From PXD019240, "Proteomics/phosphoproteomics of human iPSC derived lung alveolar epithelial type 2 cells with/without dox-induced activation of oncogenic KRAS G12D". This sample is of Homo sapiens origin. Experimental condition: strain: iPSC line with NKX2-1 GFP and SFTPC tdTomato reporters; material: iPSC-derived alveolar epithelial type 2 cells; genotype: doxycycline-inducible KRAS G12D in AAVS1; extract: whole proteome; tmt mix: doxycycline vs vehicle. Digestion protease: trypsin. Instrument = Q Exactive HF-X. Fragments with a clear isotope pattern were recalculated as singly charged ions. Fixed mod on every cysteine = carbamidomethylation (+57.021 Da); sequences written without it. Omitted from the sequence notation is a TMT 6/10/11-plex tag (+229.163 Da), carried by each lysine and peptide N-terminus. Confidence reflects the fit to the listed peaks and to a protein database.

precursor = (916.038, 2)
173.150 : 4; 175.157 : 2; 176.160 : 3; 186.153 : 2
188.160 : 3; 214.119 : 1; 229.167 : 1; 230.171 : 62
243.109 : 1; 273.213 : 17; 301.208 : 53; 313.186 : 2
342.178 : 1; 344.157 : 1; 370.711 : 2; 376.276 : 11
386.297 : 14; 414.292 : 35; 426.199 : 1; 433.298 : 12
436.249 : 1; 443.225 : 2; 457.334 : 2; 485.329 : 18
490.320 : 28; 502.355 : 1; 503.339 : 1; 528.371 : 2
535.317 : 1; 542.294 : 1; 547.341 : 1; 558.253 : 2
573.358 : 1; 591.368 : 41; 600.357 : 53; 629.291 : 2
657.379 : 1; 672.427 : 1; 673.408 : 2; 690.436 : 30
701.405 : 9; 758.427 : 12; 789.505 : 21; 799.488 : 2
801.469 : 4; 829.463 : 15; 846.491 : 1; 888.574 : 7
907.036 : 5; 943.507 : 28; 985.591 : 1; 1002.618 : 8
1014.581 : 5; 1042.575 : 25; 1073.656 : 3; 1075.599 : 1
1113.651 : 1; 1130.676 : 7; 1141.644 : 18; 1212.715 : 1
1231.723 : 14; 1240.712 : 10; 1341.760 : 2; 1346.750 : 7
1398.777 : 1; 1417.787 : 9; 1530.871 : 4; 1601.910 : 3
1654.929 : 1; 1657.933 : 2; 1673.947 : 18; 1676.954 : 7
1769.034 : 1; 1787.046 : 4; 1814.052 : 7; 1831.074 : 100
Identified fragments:
214.119	int NV
230.171	cleaved tag
243.109	int GAN
273.213	a1+
301.208	b1+
313.186	int NVV
342.178	int GANV
344.157	int TGAN
376.276	y1+
386.297	a2+
414.292	b2+
433.298	y2+
457.334	a3+
485.329	b3+
490.320	y3+
573.358	y4-H2O+
591.368	y4+
600.357	b4+
672.427	y5-H2O+
673.408	y5-NH3+
690.436	y5+
701.405	b5+
758.427	b6+
789.505	y6+
801.469	a7+
829.463	b7+
888.574	y7+
907.036	p-H2O++
943.507	b8+
985.591	y8-NH3+
1002.618	y8+
1014.581	a9+
1042.575	b9+
1073.656	y9+
1113.651	y10-NH3+
1130.676	y10+
1141.644	b10+
1212.715	a11+
1231.723	y11+
1240.712	b11+
1341.760	b12+
1346.750	y12+
1398.777	b13+
1417.787	y13+
1530.871	y14+
1831.074	p+
Best hit: AIADTGANVVVTGGK (confident, 99%)
Formula: C74[13C]8H141N19[15N]2O25
Theoretical neutral mass: 1830.0617 Da
Bonds covered: 14 of 14
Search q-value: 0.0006
Protein match: T-complex protein 1 subunit theta (CCT8, P50990)
Species: Homo sapiens
Measured neutral mass: 1830.061 Da
Order not fixed by the main ion series: none